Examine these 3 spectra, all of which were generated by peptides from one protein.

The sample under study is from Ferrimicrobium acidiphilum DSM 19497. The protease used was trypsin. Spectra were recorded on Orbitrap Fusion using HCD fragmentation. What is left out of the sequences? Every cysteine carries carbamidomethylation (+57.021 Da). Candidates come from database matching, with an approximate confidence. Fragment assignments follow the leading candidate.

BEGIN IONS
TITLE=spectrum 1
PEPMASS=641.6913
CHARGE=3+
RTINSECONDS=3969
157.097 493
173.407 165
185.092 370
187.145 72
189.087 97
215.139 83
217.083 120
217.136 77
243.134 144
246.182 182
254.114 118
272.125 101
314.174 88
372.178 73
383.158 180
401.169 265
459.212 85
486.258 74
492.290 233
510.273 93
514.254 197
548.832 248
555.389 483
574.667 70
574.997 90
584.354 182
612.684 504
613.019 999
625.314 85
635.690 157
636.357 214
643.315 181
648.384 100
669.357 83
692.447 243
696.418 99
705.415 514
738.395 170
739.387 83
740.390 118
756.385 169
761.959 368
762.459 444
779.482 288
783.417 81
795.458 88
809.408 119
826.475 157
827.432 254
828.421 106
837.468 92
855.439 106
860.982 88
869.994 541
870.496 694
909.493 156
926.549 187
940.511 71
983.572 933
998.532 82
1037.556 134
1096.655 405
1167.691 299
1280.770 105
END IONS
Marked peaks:
- 246.182: y2 +VK
- 555.389: y5 +PVI
- 692.447: y6 +H
- 779.482: y7 +S
- 926.549: y8 +F
- 983.572: y9 +G
- 492.290: y9^2
- 1096.655: y10 +L
- 548.832: y10^2
- 1167.691: y11 +A
- 584.354: y11^2
- 1280.770: y12 +L
- 705.415: y13^2 +E
- 761.959: y14^2 +I
- 826.475: y15^2 +E
- 869.994: y16^2 +S
- 612.684: y17^3 +P
- 185.092: b2 +SP
- 272.125: b3 +S
- 401.169: b4 +E
- 514.254: b5 +I
- 756.385: b7 +EL
- 940.511: b9 +AL
- 762.459: y7-17
- 860.982: y16-18^2
- 254.114: b3-18
- 383.158: b4-18
- 809.408: b8-18
- 157.097: a2
- 486.258: a5
- 635.690: prec-18^3
- 189.087: internal-SE-28
- 215.139: internal-EI-28
- 217.083: internal-SE
- 243.134: internal-EI
- 314.174: internal-ELA
- 372.178: internal-EIE
- 459.212: internal-SEIE
- 613.019: y17^3+i
- 870.496: y16^2+i
Sequence: SPSEIELALGFSHPVIVK
Conf.: very strong

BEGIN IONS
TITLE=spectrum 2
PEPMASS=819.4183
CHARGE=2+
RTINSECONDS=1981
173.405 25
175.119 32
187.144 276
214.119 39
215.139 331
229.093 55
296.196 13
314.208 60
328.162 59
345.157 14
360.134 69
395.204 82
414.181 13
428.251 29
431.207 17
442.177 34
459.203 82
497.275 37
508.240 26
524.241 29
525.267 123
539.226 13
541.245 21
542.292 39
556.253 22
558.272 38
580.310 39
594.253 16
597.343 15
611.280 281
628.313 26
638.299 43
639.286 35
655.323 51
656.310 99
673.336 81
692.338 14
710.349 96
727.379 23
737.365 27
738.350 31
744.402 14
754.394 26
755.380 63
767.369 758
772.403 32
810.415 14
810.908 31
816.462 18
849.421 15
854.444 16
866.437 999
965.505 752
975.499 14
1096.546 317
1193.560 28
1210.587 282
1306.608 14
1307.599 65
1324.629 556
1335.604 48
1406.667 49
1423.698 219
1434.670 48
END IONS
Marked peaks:
- 175.119: y1 +R
- 395.204: y3 +GY
- 524.241: y4 +E
- 611.280: y5 +S
- 710.349: y6 +V
- 767.369: y7 +G
- 866.437: y8 +V
- 965.505: y9 +V
- 1096.546: y10 +M
- 1210.587: y11 +N
- 1324.629: y12 +N
- 1423.698: y13 +V
- 215.139: b2 +TL
- 314.208: b3 +V
- 428.251: b4 +N
- 542.292: b5 +N
- 673.336: b6 +M
- 772.403: b7 +V
- 594.253: y5-17
- 692.338: y6-18
- 1193.560: y11-17
- 1307.599: y12-17
- 1406.667: y13-17
- 296.196: b3-18
- 525.267: b5-17
- 655.323: b6-18
- 656.310: b6-17
- 754.394: b7-18
- 755.380: b7-17
- 854.444: b8-17
- 187.144: a2
- 810.415: prec-18^2
- 810.908: prec-17^2
- 214.119: internal-VN
- 229.093: internal-NN
- 328.162: internal-VNN
- 345.157: internal-NMV
- 360.134: internal-NNM
- 459.203: internal-VNNM
Sequence: TLVNNMVVGVSEGYR
Conf.: very strong

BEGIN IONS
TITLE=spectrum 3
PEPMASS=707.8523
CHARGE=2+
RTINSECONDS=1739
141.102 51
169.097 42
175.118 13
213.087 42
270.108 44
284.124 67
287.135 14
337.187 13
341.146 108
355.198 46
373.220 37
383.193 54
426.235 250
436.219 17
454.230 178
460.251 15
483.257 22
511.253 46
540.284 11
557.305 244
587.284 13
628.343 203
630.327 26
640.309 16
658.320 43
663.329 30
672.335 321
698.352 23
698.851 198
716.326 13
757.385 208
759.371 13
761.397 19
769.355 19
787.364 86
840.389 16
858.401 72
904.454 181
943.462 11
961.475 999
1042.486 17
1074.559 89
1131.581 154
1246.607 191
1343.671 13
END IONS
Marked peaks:
- 175.118: y1 +R
- 373.220: y3 +PT
- 460.251: y4 +S
- 557.305: y5 +P
- 628.343: y6 +A
- 757.385: y7 +E
- 904.454: y8 +F
- 961.475: y9 +G
- 1074.559: y10 +I
- 1131.581: y11 +G
- 1246.607: y12 +D
- 1343.671: y13 +P
- 672.335: y13^2
- 169.097: b2 +AP
- 284.124: b3 +D
- 341.146: b4 +G
- 454.230: b5 +I
- 511.253: b6 +G
- 658.320: b7 +F
- 787.364: b8 +E
- 858.401: b9 +A
- 1042.486: b11 +PS
- 540.284: y5-17
- 943.462: y9-18
- 663.329: y13-18^2
- 436.219: b5-18
- 640.309: b7-18
- 769.355: b8-18
- 840.389: b9-18
- 141.102: a2
- 426.235: a5
- 483.257: a6
- 630.327: a7
- 759.371: a8
- 698.851: prec-18^2
- 213.087: internal-PD
- 270.108: internal-PDG
- 383.193: internal-PDGI
- 587.284: internal-PDGIGF
Sequence: APDGIGFEAPSPTR
Conf.: very strong

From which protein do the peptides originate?
Large ribosomal subunit protein uL6 (rplF, A0A0D8FYR3).

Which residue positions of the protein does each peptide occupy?
TLVNNMVVGVSEGYR (70-84), SPSEIELALGFSHPVIVK (100-117), APDGIGFEAPSPTR (118-131).

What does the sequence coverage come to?
Covered: 47 of 179 residues = 26%.